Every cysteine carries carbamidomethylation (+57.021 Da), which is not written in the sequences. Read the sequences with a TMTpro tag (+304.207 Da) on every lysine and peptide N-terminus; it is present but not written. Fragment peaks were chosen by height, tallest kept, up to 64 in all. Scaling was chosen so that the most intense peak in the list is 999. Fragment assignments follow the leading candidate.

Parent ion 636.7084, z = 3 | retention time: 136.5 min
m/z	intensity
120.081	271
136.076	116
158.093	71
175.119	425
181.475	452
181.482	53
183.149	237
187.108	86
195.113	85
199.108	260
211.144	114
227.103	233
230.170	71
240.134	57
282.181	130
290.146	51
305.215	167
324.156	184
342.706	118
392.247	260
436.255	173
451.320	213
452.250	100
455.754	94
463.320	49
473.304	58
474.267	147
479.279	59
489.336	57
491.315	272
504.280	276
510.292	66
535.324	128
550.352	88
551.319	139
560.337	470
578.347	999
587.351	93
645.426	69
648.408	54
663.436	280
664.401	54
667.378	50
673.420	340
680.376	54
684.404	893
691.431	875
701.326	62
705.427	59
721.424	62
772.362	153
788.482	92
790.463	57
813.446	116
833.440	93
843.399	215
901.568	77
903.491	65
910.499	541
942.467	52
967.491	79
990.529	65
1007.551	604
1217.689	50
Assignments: 175.119 (y1 +R) | 290.146 (y2 +D) | 474.267 (y4 +AL) | 587.351 (y5 +L) | 684.404 (y6 +P) | 342.706 (y6 2+) | 813.446 (y7 +E) | 910.499 (y8 +P) | 455.754 (y8 2+) | 1007.551 (y9 +P) | 504.280 (y9 2+) | 1217.689 (y11 +PI) | 392.247 (b1 +S) | 491.315 (b2 +V) | 578.347 (b3 +S) | 691.431 (b4 +I) | 788.482 (b5 +P) | 901.568 (b6 +I) | 158.093 (y1-NH3) | 667.378 (y6-NH3) | 990.529 (y9-NH3) | 473.304 (b2-H2O) | 560.337 (b3-H2O) | 673.420 (b4-H2O) | 463.320 (a2) | 550.352 (a3) | 663.436 (a4) | 183.149 (internal IP-CO) | 187.108 (internal VS) | 195.113 (internal PP) | 199.108 (internal PE-CO) | 211.144 (internal IP) | 227.103 (internal PE) | 282.181 (internal PLA) | 324.156 (internal PPE) | 510.292 (internal PLALD) | 305.215 (intact tag)
Rank 1: SVSIPIPPEPLALDR - almost certain, 99%
Formula: C81[13C]7H147N19[15N]2O25 | Mass error: -1.0 ppm | Matched intensity: 75% | Bond coverage: 13 of 14 | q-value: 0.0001 | Taxon: Mus musculus | Measured neutral mass: 1907.103 Da | Stretches of unproven order: A12-L13

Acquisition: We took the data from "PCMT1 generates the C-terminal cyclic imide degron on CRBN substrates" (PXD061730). The study covers Homo sapiens and Mus musculus. The sample: run type: fraction series; material: hippocampus; tmt channels: wild type and Crbn knockout mice (4 each); fraction: 14. Digestion of the proteins employed trypsin. The spectra come from Orbitrap Eclipse, and fragmentation was by HCD.